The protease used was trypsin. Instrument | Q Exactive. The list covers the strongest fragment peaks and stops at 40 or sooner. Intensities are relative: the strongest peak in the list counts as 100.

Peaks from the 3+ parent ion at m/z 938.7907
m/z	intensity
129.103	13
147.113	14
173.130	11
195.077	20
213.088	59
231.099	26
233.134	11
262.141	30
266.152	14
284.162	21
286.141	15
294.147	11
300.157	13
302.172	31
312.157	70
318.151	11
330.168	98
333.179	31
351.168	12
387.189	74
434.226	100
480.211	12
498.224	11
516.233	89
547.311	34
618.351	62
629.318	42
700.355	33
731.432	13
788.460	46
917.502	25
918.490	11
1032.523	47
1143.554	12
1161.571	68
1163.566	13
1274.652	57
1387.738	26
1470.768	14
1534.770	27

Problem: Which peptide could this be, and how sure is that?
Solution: [Acetyl]-STVGELAC[Carbamidomethyl]SYAVM[Oxidation]ILEDEGIAITADK
Match confidence: 0.99

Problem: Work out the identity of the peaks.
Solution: 147.113 -> y1, 262.141 -> y2, 333.179 -> y3, 434.226 -> y4, 547.311 -> y5, 618.351 -> y6, 731.432 -> y7, 788.460 -> y8, 917.502 -> y9, 1032.523 -> y10, 1161.571 -> y11, 1274.652 -> y12, 1387.738 -> y13, 1534.770 -> y14, 231.099 -> b2, 330.168 -> b3, 387.189 -> b4, 516.233 -> b5, 629.318 -> b6, 700.355 -> b7, 129.103 -> y1-H2O, 1143.554 -> y11-H2O, 1470.768 -> y14-CH4SO, 213.088 -> b2-H2O, 312.157 -> b3-H2O, 498.224 -> b5-H2O, 302.172 -> a3, 286.141 -> int VGE, 300.157 -> int GEL, 318.151 -> int AVM[Oxidation]

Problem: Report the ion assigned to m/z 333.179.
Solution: You are looking at y3 at m/z 333.179, which corresponds to the last 3 residues (ADK), charge 1+.

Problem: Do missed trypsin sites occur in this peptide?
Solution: No, none.